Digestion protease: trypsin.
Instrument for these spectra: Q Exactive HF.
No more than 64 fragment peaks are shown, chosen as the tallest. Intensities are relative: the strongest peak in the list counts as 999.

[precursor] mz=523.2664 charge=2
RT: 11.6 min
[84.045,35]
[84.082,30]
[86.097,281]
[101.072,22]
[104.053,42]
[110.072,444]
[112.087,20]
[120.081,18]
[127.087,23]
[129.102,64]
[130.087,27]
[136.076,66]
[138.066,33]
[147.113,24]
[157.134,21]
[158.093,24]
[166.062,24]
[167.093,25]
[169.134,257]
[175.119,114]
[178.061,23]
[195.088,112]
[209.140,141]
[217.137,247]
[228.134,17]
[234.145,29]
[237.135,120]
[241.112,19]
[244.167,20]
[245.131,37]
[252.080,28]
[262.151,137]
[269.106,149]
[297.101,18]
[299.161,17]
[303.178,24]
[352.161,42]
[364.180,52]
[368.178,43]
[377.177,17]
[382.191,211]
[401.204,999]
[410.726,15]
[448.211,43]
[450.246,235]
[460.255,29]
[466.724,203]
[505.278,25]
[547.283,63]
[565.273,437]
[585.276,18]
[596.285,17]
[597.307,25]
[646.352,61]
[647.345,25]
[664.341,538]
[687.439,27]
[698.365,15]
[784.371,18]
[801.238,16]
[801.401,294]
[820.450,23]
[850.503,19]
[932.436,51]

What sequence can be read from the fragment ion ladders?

Since the precursor at m/z 523.2664 has charge 2+, its neutral mass is 1044.518 Da.

y series, C-terminal residue first, counted from water plus a proton (19.018):
y1 175.119: +156.101 = R
y2 303.178: +128.059 = Q
y3 450.246: +147.068 = F
y4 565.273: +115.027 = D
y5 664.341: +99.068 = V
y6 801.401: +137.060 = H
y7 932.436: +131.035 = M
The whole peptide (MH+) lies 113.09 above the last y ion, matching L/I

b-ion ladder, read starting at the N-terminus, from a single proton (1.007):
b2 245.131: +244.124 = possibly F + P, or L/I + M
b3 382.191: +137.060 = H
b5 596.285: +214.094 = possibly D + V
From: last b ion; to: whole peptide (MH+ - H2O); difference: 431.23 = residues left unassigned

Result: IMHVDFQR, 1044.517 Da (calculated). Telling L from I takes more than these masses.

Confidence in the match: almost certain
Matched peaks: 401.204 [y6^2], 664.341 [y5], 110.072 [imm(H)], 565.273 [y4], 801.401 [y6], 86.097 [imm(L/I)], 217.137 [a2], 450.246 [y3], 382.191 [b3], 466.724 [y7^2], 269.106 [int MH], 209.140 [int HV-CO], 237.135 [int HV], 175.119 [y1], 364.180 [b3-H2O], 932.436 [y7], 368.178 [int MHV], 352.161 [int HVD], 104.053 [imm(M)], 245.131 [b2], 84.045 [imm(Q-NH3)], 303.178 [y2], 158.093 [y1-NH3], 101.072 [imm(Q)], 112.087 [imm(R-NH3)], 241.112 [int MH-CO], 120.081 [imm(F)], 784.371 [y6-NH3], 596.285 [b5]
Apparently also in the isolation window: KRPFYQVVVADSR (3+, m/z 522.29): 262.151 [y2], 377.177 [y3], 547.283 [y5], 646.352 [y6], 820.450 [b6]